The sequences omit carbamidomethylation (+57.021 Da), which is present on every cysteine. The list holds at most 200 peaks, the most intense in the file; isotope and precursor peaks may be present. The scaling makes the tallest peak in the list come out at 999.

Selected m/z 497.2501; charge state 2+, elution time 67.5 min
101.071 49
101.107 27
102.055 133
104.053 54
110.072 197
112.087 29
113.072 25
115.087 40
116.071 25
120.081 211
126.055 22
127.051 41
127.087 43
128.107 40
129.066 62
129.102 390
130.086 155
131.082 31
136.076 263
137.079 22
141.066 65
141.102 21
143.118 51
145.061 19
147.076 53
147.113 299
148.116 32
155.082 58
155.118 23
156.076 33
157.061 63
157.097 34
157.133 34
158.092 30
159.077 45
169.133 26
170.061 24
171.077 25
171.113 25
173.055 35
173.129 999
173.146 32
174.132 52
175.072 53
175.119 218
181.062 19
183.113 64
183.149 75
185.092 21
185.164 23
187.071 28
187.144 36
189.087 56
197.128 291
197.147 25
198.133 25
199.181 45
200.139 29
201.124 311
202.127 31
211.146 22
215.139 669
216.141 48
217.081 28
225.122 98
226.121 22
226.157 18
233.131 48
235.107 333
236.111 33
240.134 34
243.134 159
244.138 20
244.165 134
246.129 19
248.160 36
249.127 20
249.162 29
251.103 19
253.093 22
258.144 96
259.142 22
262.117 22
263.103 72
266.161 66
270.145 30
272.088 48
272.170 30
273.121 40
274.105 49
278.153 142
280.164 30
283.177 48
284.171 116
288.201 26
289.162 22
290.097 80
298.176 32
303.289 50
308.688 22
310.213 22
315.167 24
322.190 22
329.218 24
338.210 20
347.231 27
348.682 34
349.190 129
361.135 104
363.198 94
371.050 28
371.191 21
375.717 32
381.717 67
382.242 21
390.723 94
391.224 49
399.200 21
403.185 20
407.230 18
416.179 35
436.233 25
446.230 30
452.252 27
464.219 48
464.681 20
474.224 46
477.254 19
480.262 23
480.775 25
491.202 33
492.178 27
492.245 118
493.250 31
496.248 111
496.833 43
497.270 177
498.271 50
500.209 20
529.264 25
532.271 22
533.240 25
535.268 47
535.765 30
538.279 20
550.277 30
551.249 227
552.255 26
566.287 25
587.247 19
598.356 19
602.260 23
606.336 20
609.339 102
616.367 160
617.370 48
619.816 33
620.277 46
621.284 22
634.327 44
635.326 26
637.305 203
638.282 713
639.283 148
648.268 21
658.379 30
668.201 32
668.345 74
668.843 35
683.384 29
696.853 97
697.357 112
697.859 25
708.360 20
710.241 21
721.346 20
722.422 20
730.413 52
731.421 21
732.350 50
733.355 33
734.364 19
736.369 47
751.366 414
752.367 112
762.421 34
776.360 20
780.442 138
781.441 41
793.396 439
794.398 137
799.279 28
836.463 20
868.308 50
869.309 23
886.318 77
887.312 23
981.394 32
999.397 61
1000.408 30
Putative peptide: ELLSSDAMK
Certainty: 99%
Formula: C41H72N10O16S
Error: +0.8 ppm
Intensity explained: 31%
Cleavages seen: 7 of 8
From protein: Inositol polyphosphate-5-phosphatase A (INPP5A, Q14642)
Residues: 74-82
Precursor neutral mass: 992.486 Da
Stretches of unproven order: E1-L2
Peaks accounted for:
* 147.11 = y1
* 278.15 = y2
* 349.19 = y3
* 464.22 = y4
* 551.25 = y5
* 638.28 = y6
* 751.37 = y7
* 243.13 = b2
* 129.10 = y1-H2O
* 130.09 = y1-NH3
* 533.24 = y5-H2O
* 620.28 = y6-H2O
* 225.12 = b2-H2O
* 338.21 = b3-H2O
* 102.06 = a1
* 215.14 = a2
* 272.09 = int. SSD-H2O
* 274.11 = int. SDA
* 290.10 = int. SSD
* 361.14 = int. SSDA
* 403.19 = int. LSSD
* 101.11 = imm(K)
* 104.05 = imm(M)
* 148.12 = y1 isotope
* 216.14 = a2 isotope
* 244.14 = b2 isotope
* 552.26 = y5 isotope
* 621.28 = y6-H2O isotope
* 639.28 = y6 isotope
* 752.37 = y7 isotope

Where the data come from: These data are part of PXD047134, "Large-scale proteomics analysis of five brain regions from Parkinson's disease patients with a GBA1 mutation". Organism: Homo sapiens. Proteolytic enzyme: trypsin. Mass spectrometer: Q Exactive HF. Fragmentation method: HCD.